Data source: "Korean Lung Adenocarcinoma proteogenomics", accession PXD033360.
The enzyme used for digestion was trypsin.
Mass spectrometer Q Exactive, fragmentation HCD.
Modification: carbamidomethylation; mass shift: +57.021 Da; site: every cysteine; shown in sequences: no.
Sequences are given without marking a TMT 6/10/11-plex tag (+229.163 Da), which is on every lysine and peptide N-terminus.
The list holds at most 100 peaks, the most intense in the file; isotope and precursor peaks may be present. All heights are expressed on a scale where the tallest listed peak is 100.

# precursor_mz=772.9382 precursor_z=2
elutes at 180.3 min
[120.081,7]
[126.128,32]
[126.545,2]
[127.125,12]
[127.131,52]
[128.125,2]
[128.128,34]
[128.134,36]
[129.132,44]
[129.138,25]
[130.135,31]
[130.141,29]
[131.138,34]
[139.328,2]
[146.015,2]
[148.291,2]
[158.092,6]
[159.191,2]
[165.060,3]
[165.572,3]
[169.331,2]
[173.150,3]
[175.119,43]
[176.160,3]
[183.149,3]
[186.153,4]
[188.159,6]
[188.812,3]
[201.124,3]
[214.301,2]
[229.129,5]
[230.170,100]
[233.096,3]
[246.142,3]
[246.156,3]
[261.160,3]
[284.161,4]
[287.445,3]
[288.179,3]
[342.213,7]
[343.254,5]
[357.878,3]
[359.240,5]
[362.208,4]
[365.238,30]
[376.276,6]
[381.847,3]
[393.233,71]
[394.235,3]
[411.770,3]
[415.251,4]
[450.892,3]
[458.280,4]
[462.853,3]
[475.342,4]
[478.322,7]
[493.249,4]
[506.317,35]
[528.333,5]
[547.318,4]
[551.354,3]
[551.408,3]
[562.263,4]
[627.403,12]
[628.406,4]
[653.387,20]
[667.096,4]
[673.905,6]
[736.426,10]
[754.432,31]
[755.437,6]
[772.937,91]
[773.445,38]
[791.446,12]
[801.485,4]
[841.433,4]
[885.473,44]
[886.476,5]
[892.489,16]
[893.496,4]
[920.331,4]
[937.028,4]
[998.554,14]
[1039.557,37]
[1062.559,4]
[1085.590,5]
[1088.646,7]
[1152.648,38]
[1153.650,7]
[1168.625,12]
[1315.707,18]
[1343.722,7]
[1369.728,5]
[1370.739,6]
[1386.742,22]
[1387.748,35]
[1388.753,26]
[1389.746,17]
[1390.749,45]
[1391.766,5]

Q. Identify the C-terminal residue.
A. R, that is, arginine.

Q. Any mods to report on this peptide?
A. No, nothing to report.

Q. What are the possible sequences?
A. YIFTMLSTLAR
Certainty: confident

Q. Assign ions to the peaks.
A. 230.170 cleaved tag, 772.937 prec++, 393.233 b1, 127.131 tag reporter, 129.132 tag reporter, 885.473 b5, 175.119 y1, 773.445 prec++ M+1, 1152.648 y10, 1039.557 y9, 128.134 tag reporter, 506.317 b2, 131.138 tag reporter, 128.128 tag reporter, 126.128 tag reporter, 130.135 tag reporter, 754.432 b4, 365.238 a1, 130.141 tag reporter, 129.138 tag reporter, 653.387 b3, 892.489 y8, 998.554 b6, 791.446 y7, 1168.625 b8-H2O, 127.125 tag reporter, 736.426 b4-H2O, 1153.650 y10 M+1, 342.213 y3-NH3, 120.081 imm(F), 478.322 a2, 755.437 b4 M+1, 158.092 y1-NH3, 1085.590 b7, 886.476 b5 M+1, 359.240 y3, 229.129 y2-NH3, 362.208 IFT internal, 547.318 y5, 893.496 y8 M+1, 493.249 IFTM internal, 415.251 LSTL internal, 261.160 IF internal, 394.235 b1 M+1, 246.156 y2, 201.124 LS internal, 233.096 TM internal, 128.125 tag reporter